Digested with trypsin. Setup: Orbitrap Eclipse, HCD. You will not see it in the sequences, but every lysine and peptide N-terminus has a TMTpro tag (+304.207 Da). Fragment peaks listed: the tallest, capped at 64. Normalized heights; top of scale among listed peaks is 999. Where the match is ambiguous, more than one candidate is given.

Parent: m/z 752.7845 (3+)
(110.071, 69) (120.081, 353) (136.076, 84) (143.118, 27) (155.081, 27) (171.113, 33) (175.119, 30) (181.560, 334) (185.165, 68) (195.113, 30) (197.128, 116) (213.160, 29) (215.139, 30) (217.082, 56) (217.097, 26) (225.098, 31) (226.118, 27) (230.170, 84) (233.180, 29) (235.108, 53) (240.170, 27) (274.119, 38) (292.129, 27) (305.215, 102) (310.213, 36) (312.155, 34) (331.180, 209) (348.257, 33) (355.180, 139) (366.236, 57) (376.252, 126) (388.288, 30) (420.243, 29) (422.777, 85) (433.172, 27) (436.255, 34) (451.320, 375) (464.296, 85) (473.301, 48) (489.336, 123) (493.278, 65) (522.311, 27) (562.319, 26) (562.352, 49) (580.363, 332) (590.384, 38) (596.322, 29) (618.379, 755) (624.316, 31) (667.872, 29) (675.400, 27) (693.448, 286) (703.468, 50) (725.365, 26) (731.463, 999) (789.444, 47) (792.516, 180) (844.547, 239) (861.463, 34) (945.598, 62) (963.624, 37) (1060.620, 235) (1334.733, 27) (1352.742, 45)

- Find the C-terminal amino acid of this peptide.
  K (lysine).

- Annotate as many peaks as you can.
  451.320: y1
580.363: y2
693.448: y3
792.516: y4
376.252: b1
489.336: b2
618.379: b3
731.463: b4
844.547: b5
945.598: b6
1060.620: b7
562.352: y2-H2O
473.301: y6-NH3^2
348.257: a1
590.384: a3
703.468: a4
143.118: internal GI-CO
171.113: internal GI
185.165: internal IV-CO
197.128: internal IT-H2O
213.160: internal IV
215.139: internal IT
217.082: internal TD
217.097: internal FS-H2O
235.108: internal FS
274.119: internal FSG-H2O
292.129: internal FSG
120.081: imm. F
305.215: tag ion

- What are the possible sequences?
  ALEIITDFSGIVLEK, 0.99

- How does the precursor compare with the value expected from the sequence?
  Calc. m/z 752.7831, error +1.9 ppm.

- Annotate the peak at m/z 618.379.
  The peak at m/z 618.379 comes from b3, that is, the first 3 residues (ALE), charge 1+.

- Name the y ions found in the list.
  y1, y2, y3 and y4.